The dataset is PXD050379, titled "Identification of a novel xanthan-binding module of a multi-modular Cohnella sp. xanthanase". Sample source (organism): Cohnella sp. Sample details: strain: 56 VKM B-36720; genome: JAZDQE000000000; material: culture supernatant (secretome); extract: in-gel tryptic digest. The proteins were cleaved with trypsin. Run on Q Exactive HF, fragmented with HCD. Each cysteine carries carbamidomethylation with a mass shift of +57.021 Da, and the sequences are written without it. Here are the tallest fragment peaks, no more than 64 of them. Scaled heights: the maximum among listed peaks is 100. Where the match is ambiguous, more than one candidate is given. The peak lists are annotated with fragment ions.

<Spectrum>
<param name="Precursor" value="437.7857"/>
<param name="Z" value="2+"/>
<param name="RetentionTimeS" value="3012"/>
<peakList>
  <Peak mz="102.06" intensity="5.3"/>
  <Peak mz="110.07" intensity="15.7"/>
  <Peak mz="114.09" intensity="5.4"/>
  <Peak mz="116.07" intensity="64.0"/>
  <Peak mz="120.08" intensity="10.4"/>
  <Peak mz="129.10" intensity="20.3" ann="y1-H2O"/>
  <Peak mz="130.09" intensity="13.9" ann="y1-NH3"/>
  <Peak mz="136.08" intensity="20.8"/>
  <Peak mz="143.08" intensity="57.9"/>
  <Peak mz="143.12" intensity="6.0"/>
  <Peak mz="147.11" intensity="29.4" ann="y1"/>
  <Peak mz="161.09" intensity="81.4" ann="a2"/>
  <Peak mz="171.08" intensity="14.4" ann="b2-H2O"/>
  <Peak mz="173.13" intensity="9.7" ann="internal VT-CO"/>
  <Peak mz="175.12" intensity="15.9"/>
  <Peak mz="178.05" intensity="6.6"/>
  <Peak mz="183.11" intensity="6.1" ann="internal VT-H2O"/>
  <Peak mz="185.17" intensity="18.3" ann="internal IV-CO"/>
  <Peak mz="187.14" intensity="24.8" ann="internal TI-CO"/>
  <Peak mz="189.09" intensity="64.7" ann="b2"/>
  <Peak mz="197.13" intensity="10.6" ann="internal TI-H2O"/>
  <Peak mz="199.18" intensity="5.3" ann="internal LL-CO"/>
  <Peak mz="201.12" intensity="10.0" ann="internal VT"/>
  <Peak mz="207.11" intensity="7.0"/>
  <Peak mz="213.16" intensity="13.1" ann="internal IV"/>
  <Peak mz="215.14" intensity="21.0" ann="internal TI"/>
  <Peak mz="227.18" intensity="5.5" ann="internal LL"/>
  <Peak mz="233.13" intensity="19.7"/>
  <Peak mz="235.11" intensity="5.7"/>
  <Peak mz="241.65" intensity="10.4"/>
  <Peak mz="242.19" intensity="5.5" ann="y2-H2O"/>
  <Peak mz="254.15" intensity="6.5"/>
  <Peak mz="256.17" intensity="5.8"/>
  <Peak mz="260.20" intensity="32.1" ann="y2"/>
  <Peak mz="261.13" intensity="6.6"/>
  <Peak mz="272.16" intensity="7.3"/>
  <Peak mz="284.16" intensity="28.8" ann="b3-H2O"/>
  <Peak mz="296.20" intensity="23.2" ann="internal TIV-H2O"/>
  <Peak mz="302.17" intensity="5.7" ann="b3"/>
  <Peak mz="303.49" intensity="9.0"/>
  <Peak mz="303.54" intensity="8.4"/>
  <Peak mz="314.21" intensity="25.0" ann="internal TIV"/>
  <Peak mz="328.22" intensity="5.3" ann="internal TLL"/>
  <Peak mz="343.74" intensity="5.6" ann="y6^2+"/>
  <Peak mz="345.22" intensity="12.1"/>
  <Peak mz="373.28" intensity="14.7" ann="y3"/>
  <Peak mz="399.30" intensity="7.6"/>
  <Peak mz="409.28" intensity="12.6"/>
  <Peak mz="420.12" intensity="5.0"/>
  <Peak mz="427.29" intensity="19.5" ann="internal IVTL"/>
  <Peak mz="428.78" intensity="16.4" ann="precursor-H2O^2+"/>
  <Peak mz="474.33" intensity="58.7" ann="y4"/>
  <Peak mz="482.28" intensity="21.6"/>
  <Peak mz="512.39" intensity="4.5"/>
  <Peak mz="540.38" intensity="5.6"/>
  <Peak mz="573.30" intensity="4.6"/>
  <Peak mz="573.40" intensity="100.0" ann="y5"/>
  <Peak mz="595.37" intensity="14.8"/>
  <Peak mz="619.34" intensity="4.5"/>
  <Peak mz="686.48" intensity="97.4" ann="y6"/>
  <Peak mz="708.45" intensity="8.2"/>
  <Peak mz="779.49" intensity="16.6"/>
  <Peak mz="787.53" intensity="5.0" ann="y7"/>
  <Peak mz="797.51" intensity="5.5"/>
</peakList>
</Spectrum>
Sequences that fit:
- STIVTLLK [near certain]
Mods: none; Theoretical neutral mass: 873.5535 Da; Precursor neutral mass: 873.557 Da; Order not fixed by the main ion series: none